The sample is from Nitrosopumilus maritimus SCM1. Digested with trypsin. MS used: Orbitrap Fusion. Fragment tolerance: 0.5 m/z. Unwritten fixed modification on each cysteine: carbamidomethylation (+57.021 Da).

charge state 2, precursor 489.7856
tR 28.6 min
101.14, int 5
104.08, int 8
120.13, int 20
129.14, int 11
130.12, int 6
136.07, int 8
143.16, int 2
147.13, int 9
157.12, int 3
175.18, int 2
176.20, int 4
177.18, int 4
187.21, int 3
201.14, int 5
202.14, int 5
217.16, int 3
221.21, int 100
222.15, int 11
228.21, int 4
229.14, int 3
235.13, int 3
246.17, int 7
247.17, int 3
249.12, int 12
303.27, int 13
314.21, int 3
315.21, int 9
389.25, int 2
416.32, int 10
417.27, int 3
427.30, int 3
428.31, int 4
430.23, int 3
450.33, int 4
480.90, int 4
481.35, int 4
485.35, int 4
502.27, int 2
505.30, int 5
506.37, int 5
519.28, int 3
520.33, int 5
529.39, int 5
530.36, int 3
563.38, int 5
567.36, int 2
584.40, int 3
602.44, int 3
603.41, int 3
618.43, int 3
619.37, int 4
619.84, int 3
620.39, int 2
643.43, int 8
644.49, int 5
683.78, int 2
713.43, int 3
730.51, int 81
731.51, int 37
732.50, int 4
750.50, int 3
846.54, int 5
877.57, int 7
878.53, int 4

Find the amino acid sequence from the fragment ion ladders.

Precursor record: m/z 489.7856 | charge 2+ | neutral mass 977.557 Da.

In the y series, reading runs from the C-terminus and begins at water plus a proton (19.018):
y1 147.13: +128.11 = K/Q
y2 246.17: +99.04 = V
y3 303.27: +57.10 = G
y4 416.32: +113.05 = L/I
y5 529.39: +113.07 = L/I
y6 643.43: +114.04 = N
y7 730.51: +87.08 = S
y8 877.57: +147.06 = F
From the final y ion to the whole peptide (MH+): 100.99 = T

b series | from N-terminus | start H+ (1.007):
b2 249.12: +248.11 = possibly F + T, or M(+15.99) + T (order not shown)
b4 450.33: +201.21 = possibly N + S (order not shown)
b5 563.38: +113.05 = L/I

The peptide that matches is TFSNLLGVK, with a calculated mass of 977.555 Da. Note that the steps do not separate L from I or K from Q.

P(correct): 99%
Ion assignments: 147.13 y1 | 246.17 y2 | 303.27 y3 | 416.32 y4 | 529.39 y5 | 643.43 y6 | 730.51 y7 | 877.57 y8 | 249.12 b2 | 450.33 b4 | 563.38 b5 | 129.14 y1-H2O | 228.21 y2-H2O | 713.43 y7-NH3 | 221.21 a2 | 120.13 imm F | 417.27 y4 iso1 | 731.51 y7 iso1 | 878.53 y8 iso1